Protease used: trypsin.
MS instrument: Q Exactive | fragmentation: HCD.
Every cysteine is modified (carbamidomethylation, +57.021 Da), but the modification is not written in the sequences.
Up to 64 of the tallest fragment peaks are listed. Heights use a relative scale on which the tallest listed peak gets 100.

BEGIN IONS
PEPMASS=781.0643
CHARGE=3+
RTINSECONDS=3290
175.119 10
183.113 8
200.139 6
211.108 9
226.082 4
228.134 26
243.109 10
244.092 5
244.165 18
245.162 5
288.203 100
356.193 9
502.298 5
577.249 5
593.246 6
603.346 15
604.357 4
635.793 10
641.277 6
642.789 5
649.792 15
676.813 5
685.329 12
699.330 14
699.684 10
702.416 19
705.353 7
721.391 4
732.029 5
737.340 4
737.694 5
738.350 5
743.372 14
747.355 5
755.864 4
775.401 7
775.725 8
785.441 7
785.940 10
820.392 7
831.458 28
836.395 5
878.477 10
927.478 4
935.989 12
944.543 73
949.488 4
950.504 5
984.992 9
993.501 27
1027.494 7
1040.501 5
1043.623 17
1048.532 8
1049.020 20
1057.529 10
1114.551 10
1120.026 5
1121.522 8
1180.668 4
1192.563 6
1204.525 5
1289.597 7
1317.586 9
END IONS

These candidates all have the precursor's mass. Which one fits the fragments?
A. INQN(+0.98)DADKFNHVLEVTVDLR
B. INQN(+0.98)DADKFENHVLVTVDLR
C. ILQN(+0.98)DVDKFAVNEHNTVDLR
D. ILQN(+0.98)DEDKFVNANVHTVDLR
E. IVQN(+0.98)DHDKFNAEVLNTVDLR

A
Totals of matched b and y ions: 22 for A, 16 for B, 7 for C, 6 for D and 6 for E.

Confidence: confident
Marked peaks: y2 at 288.203, y8 at 944.543, y7 at 831.458, y17++ at 993.501, b2 at 228.134, y18-NH3++ at 1049.020, y6 at 702.416, y5 at 603.346, b11++ at 649.792, b12++ at 699.330, y19+++ at 743.372, y16++ at 935.989, internal NQ at 243.109, y15++ at 878.477, y1 at 175.119, y18++ at 1057.529, y13++ isotope at 785.940, y19++ at 1114.551, b3 at 356.193, b2-NH3 at 211.108, y17-NH3++ at 984.992, y18-H2O++ at 1048.532, y13++ at 785.441, y18+++ at 705.353, b14++ at 820.392, b18++ at 1027.494, b11-NH3++ at 641.277, a2 at 200.139, b13-NH3++ at 747.355, y4 at 502.298, internal QN(+0.98) at 244.092, y10 at 1180.668, y16-NH3++ at 927.478, b13++ at 755.864, y12++ at 721.391